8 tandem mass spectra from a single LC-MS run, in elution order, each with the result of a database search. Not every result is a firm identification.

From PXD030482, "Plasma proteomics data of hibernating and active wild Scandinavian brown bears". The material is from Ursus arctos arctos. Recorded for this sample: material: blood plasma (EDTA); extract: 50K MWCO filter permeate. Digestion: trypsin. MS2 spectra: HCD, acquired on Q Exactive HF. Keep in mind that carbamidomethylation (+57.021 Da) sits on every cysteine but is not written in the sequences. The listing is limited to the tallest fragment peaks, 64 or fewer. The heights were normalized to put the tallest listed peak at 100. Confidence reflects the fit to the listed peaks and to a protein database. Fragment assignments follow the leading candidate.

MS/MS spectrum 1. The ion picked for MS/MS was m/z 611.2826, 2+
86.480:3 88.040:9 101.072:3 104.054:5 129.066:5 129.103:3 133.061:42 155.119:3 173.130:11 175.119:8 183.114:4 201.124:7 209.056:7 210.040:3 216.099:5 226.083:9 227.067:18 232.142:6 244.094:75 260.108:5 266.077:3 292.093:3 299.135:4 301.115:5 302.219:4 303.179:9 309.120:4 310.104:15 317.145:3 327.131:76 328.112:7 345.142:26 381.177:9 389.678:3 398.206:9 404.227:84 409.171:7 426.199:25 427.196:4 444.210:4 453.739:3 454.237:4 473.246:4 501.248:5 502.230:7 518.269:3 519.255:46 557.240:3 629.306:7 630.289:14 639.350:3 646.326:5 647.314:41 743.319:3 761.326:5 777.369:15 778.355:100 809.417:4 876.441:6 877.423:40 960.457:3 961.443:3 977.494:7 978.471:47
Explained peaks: y1 +R 175.119; y2 +G 232.142; y3 +A 303.179; y4 +T 404.227; y5 +N[Deamidated] 519.255; y6 +Q 647.314; y7 +M 778.355; y7++ 389.678; y8 +V 877.423; y9 +T 978.471; b2 +DQ 244.094; b3 +T 345.142; b4 +V 444.210; y5-H2O 501.248; y5-NH3 502.230; y6-H2O 629.306; y6-NH3 630.289; y7-NH3 761.326; y9-H2O 960.457; y9-NH3 961.443; b2-H2O 226.083; b2-NH3 227.067; b3-H2O 327.131; b3-NH3 328.112; b4-H2O 426.199; b5-H2O 557.240; a1 88.040; a2 216.099; a3 317.145; internal AG 129.066; internal TV-CO 173.130; internal TV-H2O 183.114; internal TV 201.124; internal MQ 260.108; imm(Q) 101.072; imm(M) 104.054
Putative IDs:
- DQTVMQN[Deamidated]TAGR (prob. 99%)
Theoretical neutral mass: 1220.5456 Da; Precursor error: +4.2 ppm

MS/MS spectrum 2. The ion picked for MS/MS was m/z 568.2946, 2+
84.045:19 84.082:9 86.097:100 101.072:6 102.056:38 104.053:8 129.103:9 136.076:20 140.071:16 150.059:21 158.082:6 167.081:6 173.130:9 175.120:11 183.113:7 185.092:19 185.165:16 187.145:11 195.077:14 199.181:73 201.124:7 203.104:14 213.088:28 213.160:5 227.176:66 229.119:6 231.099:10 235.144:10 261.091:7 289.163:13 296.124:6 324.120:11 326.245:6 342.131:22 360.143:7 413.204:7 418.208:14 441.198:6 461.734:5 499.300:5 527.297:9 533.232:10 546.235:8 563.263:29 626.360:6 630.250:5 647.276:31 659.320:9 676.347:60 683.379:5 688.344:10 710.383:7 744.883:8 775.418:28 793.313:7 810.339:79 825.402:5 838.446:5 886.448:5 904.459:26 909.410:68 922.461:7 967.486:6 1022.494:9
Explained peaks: y1 +R 175.120; y2 +N 289.163; y3 +E 418.208; y4 +D 533.232; y5 +N 647.276; y6 +Y 810.339; y7 +V 909.410; y8 +L 1022.494; b2 +LL 227.176; b3 +V 326.245; y5-NH3 630.250; y6-NH3 793.313; a2 199.181; internal LV-CO 185.165; internal LV 213.160; imm(E-H2O) 84.045; imm(L/I) 86.097; imm(E) 102.056; imm(Y) 136.076
Putative IDs:
- LLVYNDENR (prob. 75%)

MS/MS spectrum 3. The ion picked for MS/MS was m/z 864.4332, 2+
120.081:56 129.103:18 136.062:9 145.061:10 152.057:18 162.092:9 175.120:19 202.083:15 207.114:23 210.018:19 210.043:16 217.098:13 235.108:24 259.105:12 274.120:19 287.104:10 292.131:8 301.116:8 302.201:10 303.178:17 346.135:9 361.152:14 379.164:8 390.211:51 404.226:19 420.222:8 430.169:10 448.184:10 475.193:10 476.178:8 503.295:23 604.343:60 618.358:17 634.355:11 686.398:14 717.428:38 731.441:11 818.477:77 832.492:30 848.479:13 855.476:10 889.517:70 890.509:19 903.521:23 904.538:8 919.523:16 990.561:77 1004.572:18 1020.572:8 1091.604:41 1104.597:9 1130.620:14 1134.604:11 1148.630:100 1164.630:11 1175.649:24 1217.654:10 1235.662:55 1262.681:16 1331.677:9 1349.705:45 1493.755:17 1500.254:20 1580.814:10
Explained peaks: y1 +R 175.120; y3 +GA 303.178; y4 +S 390.211; y5 +I 503.295; y6 +T 604.343; y7 +L 717.428; y8 +T 818.477; y9 +A 889.517; y10 +T 990.561; y11 +T 1091.604; y12 +G 1148.630; y13 +S 1235.662; y14 +N 1349.705; y16 +GS 1493.755; b2 +FS 235.108; b3 +G 292.131; b4 +S 379.164; y12-H2O 1130.620; y13-H2O 1217.654; b2-H2O 217.098; b3-H2O 274.120; b4-H2O 361.152; b5-H2O 475.193; b5-NH3 476.178; a2 207.114; internal SG 145.061; internal SN 202.083; internal GSN 259.105; internal SGSN 346.135; imm(F) 120.081
Putative IDs:
- FSGSNSGTTATLTISGAR (prob. 75%)

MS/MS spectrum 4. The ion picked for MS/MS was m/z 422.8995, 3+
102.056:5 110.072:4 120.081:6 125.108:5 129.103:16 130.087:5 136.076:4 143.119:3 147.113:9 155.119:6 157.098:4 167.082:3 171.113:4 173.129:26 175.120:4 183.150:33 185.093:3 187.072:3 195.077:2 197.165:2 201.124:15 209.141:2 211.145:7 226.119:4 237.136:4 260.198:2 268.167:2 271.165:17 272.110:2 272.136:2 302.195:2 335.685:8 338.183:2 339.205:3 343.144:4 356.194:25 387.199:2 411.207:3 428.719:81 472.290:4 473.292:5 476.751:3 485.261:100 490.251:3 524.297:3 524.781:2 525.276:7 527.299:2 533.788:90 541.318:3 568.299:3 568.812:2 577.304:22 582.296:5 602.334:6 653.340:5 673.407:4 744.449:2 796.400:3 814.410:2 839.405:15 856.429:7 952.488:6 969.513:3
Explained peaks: y1 +R 175.120; y2 +D[Dehydrated] 272.136; y4 +LR 541.318; y4++ 271.165; y5++ +E 335.685; y7 +GE 856.429; y7++ 428.719; y8 +L 969.513; y8++ 485.261; y9++ +P 533.788; y9+++ 356.194; y10++ +S 577.304; b2 +LS 201.124; y3-NH3 411.207; y4-NH3 524.297; y5-NH3 653.340; y7-NH3 839.405; y8-NH3 952.488; y8-NH3++ 476.751; y9-H2O++ 524.781; y9-NH3++ 525.276; y10-H2O++ 568.299; a2 173.129; internal LG-CO 143.119; internal SP-CO 157.098; internal SP-H2O 167.082; internal LG 171.113; internal PL-CO 183.150; internal SP 185.093; internal GE 187.072; internal PL 211.145; internal PLG 268.167; imm(E) 102.056
Putative IDs:
- LSPLGEELRD[Dehydrated]R (prob. 90%)
Theoretical neutral mass: 1265.6728 Da; Precursor error: +3.1 ppm; Protein match: Apolipoprotein A-I (APOA1, A0A452S0P0)

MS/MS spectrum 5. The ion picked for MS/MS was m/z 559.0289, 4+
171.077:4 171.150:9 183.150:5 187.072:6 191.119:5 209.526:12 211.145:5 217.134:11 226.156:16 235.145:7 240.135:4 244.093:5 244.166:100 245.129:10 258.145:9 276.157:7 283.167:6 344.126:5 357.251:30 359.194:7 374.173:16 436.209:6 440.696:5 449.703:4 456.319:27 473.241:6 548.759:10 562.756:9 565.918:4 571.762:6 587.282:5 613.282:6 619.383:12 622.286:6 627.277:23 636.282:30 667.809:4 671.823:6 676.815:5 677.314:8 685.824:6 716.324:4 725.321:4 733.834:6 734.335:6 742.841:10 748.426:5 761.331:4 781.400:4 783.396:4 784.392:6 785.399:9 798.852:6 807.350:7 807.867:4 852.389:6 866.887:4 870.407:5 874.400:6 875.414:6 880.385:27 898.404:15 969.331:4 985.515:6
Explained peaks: y2 +PK 244.166; y3 +L 357.251; y4 +V 456.319; y5 +Y 619.383; y6 +E 748.426; b7 761.331; b8++ +H 449.703; b10++ +PF 571.762; b11++ +E 636.282; b12++ +V 685.824; b13++ +N 742.841; y2-H2O 226.156; b8-H2O 880.385; b8-H2O++ 440.696; b10-H2O++ 562.756; b11-H2O++ 627.277; b12-H2O++ 676.815; b13-H2O++ 733.834; b14-NH3++ 798.852; internal LP-CO 183.150; internal GE 187.072; internal LP 211.145; internal PF-CO 217.134; internal EK-H2O 240.135; internal NE 244.093; internal PF 245.129; internal EK 258.145; internal EKT 359.194; internal PFE 374.173; internal PFEV 473.241; internal PFEVN 587.282; internal PFEVNE 716.324; b12-H2O++ M+1 677.314; b13-H2O++ M+1 734.335
Putative IDs:
- ESGEKTEHPFEVNEYVLPK picked at isotope +1 (prob. 99%)
Theoretical neutral mass: 2231.0746 Da

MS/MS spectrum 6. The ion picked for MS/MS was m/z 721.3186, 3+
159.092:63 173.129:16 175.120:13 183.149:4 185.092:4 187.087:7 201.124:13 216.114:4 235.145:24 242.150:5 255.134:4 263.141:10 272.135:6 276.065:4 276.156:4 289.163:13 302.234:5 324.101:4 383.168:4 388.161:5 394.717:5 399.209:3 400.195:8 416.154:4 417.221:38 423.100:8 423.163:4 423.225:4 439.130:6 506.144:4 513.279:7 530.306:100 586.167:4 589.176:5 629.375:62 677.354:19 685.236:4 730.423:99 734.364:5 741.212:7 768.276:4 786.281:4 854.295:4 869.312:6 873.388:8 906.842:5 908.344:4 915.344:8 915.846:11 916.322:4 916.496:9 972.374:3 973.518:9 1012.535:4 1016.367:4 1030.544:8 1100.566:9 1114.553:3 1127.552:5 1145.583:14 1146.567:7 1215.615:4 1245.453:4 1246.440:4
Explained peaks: y1 +R 175.120; y2 +N 289.163; y3 +Q 417.221; y4 +I 530.306; y5 +V 629.375; y6 +T 730.423; y7 +W 916.496; y8 +G 973.518; y9 +G 1030.544; y10 +N[Deamidated] 1145.583; b2 +VY 263.141; b5 +CDM[Oxidation] 685.236; b6 +T 786.281; b8 +TE 1016.367; b11 +N[Deamidated]GG 1245.453; y2-NH3 272.135; y3-H2O 399.209; y3-NH3 400.195; y4-NH3 513.279; y9-H2O 1012.535; y10-H2O 1127.552; b6-H2O 768.276; b7-H2O 869.312; a2 235.145; internal TV-CO 173.129; internal TV 201.124; internal IQ 242.150; internal CD 276.065; internal YC 324.101; internal N[Deamidated]GGW 416.154; internal CDM[Oxidation] 423.100; internal YCD 439.130; internal YCDM[Oxidation] 586.167; imm(W) 159.092
Putative IDs:
- VYCDM[Oxidation]TTEN[Deamidated]GGWTVIQNR picked at isotope +1 (prob. 90%)
Theoretical neutral mass: 2159.9252 Da

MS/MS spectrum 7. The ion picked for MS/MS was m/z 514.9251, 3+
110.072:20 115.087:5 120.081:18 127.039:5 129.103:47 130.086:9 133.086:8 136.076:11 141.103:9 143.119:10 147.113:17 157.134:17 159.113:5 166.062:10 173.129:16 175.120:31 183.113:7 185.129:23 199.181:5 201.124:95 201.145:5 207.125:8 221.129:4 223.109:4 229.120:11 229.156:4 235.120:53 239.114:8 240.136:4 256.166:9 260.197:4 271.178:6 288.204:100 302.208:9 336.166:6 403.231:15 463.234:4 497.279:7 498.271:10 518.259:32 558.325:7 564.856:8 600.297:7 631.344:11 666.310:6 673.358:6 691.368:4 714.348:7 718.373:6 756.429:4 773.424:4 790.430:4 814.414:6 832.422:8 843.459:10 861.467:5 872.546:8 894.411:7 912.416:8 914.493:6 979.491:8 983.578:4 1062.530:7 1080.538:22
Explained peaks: y1 +R 175.120; y2 +I 288.204; y3 +D 403.231; y4 +D 518.259; y5 +L 631.344; y6 +S 718.373; y8 +GG 832.422; y9 +F 979.491; y10 +T 1080.538; b2 +DL 229.120; b4 +PH 463.234; b9 912.416; y2-NH3 271.178; y8-H2O 814.414; y10-H2O 1062.530; y11-H2O++ 600.297; b9-H2O 894.411; a2 201.124; internal PH-CO 207.125; internal PH 235.120; internal HT 239.114; internal PHT 336.166; imm(H) 110.072; imm(F) 120.081
Putative IDs:
- DLPHTFGGSLDDIR (prob. 99%)
Theoretical neutral mass: 1541.7474 Da; Precursor error: +3.9 ppm; Peptide ends: one end was not made by the enzyme

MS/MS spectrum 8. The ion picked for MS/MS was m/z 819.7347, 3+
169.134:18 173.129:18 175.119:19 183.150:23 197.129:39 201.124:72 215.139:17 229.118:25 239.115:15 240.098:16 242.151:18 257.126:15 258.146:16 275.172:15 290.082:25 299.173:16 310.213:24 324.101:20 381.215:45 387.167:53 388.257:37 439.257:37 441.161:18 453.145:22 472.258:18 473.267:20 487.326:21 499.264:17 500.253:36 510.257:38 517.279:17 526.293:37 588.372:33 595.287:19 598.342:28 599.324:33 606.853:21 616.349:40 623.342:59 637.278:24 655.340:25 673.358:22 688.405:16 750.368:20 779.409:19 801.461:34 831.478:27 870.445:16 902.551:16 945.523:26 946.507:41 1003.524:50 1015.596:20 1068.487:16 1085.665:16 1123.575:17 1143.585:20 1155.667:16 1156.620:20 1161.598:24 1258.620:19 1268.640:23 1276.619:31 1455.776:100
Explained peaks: y2 +QK 275.172; y3 +L 388.257; y4 +V 487.326; y5 +T 588.372; y7 +GW 831.478; y8 +N[Deamidated] 946.507; y9 +G 1003.524; y11 +GT 1161.598; y12 +D 1276.619; b2 +QQ 257.126; b4 +FL 517.279; b5 +V 616.349; b6 +Y 779.409; b8 +CE 1068.487; y2-NH3 258.146; y11-H2O 1143.585; y12-H2O 1258.620; b2-H2O 239.115; b2-NH3 240.098; b3-NH3 387.167; b4-H2O 499.264; b4-NH3 500.253; b5-H2O 598.342; b5-NH3 599.324; internal YCE 453.145
Putative IDs:
- QQFLVYCEIDGTGN[Deamidated]GWTVLQK (prob. 98%)
Theoretical neutral mass: 2456.1682 Da; Precursor error: +5.7 ppm